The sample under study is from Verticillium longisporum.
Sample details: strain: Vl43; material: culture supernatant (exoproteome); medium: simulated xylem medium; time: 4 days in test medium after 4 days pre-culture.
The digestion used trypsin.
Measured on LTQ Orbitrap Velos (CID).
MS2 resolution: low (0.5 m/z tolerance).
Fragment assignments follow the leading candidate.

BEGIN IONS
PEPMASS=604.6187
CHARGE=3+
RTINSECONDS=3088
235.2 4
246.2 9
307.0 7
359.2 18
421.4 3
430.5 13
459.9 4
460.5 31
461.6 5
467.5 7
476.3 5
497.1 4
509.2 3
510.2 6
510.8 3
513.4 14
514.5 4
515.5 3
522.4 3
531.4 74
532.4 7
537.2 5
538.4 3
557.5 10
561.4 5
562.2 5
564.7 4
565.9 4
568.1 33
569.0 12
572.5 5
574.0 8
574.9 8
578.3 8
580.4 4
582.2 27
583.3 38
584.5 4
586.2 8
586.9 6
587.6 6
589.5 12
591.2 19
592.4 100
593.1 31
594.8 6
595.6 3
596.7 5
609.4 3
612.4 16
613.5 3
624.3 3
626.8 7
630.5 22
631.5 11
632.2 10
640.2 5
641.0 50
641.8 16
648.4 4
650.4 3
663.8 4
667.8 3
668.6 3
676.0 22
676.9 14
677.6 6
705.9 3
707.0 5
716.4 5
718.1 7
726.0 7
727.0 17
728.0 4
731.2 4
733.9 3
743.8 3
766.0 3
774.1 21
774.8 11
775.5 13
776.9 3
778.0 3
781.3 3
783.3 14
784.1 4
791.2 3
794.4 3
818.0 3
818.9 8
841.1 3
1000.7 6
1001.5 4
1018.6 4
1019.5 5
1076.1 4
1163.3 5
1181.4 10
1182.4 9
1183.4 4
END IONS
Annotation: {"y2 +AR": 246.2, "y3 +I": 359.2, "y4 +T": 460.5, "y5 +A": 531.4, "y6 +V": 630.5, "b9": 1019.5, "y5-18": 513.4, "y6-18": 612.4, "y4 isotope": 461.6, "y5 isotope": 532.4, "y6 isotope": 631.5}
Assignment: LN(deam)GNDWC(cam)GTYVATIAR - 35%
Precursor neutral mass: 1810.834 Da